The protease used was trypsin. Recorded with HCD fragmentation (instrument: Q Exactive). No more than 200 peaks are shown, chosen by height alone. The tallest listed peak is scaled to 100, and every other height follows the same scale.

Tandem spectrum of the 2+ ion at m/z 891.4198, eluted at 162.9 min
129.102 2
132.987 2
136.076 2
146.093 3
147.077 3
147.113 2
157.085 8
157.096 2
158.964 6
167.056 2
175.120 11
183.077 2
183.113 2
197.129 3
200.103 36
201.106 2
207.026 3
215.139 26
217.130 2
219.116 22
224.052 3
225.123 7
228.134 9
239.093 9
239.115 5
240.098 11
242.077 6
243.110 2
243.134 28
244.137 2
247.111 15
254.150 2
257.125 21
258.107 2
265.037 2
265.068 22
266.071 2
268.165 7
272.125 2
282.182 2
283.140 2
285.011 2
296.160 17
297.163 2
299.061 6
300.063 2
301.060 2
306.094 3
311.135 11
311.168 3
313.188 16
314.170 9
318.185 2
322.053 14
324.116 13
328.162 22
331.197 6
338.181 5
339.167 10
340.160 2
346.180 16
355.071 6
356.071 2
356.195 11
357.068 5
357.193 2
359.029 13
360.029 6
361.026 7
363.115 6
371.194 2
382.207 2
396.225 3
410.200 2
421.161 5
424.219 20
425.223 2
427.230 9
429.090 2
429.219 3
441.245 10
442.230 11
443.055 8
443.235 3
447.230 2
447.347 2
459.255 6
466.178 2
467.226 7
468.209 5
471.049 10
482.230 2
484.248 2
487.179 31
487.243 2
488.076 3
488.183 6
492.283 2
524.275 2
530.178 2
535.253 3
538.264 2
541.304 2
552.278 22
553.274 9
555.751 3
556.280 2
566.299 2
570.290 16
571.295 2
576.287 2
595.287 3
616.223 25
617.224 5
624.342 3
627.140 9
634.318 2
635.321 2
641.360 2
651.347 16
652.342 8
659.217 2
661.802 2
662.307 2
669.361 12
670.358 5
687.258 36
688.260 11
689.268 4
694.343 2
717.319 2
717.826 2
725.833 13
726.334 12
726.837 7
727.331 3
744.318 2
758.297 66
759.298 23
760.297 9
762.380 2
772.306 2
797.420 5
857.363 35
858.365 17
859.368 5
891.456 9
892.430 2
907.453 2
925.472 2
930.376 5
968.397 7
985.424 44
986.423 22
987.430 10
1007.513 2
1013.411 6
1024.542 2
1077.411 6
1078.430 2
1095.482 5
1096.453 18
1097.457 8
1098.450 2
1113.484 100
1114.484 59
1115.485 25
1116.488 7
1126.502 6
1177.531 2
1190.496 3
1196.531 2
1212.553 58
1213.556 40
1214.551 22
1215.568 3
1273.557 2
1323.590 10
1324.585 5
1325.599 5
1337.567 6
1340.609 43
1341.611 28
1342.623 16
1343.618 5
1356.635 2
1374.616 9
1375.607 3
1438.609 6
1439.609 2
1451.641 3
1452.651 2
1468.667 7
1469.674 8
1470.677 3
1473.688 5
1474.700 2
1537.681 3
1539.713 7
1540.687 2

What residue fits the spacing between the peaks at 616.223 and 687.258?
A gap of 71.035 fits alanine (A), residue mass 71.037.

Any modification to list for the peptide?
Yes (methylthio (MMTS) blocking on C14).

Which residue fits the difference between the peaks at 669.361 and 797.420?
Delta = 128.059; match: glutamine (Q) (residue mass 128.059).

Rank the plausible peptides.
ELAQQVQQVAAEYC(+45.99)R
Est. probability: 99%

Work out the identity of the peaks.
175.120 is y1, 324.116 is y2, 487.179 is y3, 616.223 is y4, 687.258 is y5, 758.297 is y6, 857.363 is y7, 985.424 is y8, 1113.484 is y9, 1212.553 is y10, 1340.609 is y11, 1468.667 is y12, 1539.713 is y13, 243.134 is b2, 314.170 is b3, 442.230 is b4, 570.290 is b5, 669.361 is b6, 797.420 is b7, 925.472 is b8, 1024.542 is b9, 968.397 is y8-NH3, 1095.482 is y9-H2O, 1096.453 is y9-NH3, 1323.590 is y11-NH3, 661.802 is y11-H2O 2+, 1451.641 is y12-NH3, 725.833 is y12-H2O 2+, 225.123 is b2-H2O, 296.160 is b3-H2O, 424.219 is b4-H2O, 552.278 is b5-H2O, 651.347 is b6-H2O, 1007.513 is b9-NH3, 215.139 is a2, 641.360 is a6, 200.103 is AQ internal, 228.134 is QV internal, 257.125 is QQ internal, 272.125 is AAE internal, 313.188 is LAQ internal, 328.162 is AQQ internal, 356.195 is QQV internal, 371.194 is VAAE internal, 427.230 is AQQV internal, 441.245 is LAQQ internal, 136.076 is Y immonium, 201.106 is AQ internal iso1, 244.137 is b2 iso1, 297.163 is b3-H2O iso1, 425.223 is b4-H2O iso1, 443.235 is b4 iso1, 488.183 is y3 iso1, 571.295 is b5 iso1, 617.224 is y4 iso1, 662.307 is y11-H2O 2+ iso1, 670.358 is b6 iso1, 688.260 is y5 iso1, 689.268 is y5 iso2, 726.334 is y12-H2O 2+ iso1, 726.837 is y12-H2O 2+ iso2, 759.298 is y6 iso1, 760.297 is y6 iso2, 858.365 is y7 iso1, 859.368 is y7 iso2, 986.423 is y8 iso1, 987.430 is y8 iso2, 1097.457 is y9-NH3 iso1, 1114.484 is y9 iso1, 1115.485 is y9 iso2, 1116.488 is y9 iso3, 1213.556 is y10 iso1, 1214.551 is y10 iso2, 1324.585 is y11-NH3 iso1, 1325.599 is y11-NH3 iso2, 1341.611 is y11 iso1, 1342.623 is y11 iso2, 1343.618 is y11 iso3, 1452.651 is y12-NH3 iso1, 1469.674 is y12 iso1, 1470.677 is y12 iso2

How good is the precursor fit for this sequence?
The calculated m/z equals 891.4191; accordingly, the error equals +0.8 ppm.